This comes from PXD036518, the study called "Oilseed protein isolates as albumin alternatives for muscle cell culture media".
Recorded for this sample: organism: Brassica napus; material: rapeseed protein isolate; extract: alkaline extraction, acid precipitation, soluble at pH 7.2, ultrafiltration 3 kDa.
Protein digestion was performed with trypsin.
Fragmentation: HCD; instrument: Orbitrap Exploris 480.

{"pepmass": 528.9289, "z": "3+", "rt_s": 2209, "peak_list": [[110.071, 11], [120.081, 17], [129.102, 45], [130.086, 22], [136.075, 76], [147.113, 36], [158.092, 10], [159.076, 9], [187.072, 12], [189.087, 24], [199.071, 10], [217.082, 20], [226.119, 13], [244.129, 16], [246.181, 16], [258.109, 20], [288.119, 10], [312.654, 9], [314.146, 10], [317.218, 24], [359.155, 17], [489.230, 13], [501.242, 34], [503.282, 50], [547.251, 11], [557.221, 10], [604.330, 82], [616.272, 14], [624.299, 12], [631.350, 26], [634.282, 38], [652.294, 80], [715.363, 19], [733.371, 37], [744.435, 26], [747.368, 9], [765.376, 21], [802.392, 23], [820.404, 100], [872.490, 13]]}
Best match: DKTGSYLSETGEAVK
ID confidence: 99%
Runners-up: nothing close
Modified residues: none; Elemental formula: C67H109N17O27; Monoisotopic mass: 1583.7679 Da; Matched intensity: 82%; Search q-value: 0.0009; Measured neutral mass: 1583.765 Da; Residues the ladder does not order: D1-K2, T3-S5, G11-E12
Matched peaks: y_1-H2O 129.102 | y_1-NH3 130.086 | imm(Y) 136.075 | y_1 147.113 | int. TG 159.076 | int. GE 187.072 | int. SE-CO 189.087 | int. SE-H2O 199.071 | int. SE 217.082 | b_2-H2O 226.119 | b_2 244.129 | y_2 246.181 | int. GEA 258.109 | int. ETG 288.119 | y_3 317.218 | int. TGEA 359.155 | b_5 489.230 | y_5 503.282 | y_6 604.330 | a_6 624.299 | b_6-H2O 634.282 | b_6 652.294 | y_7-H2O 715.363 | y_7 733.371 | b_7-H2O 747.368 | b_7 765.376 | y_8-H2O 802.392 | y_8 820.404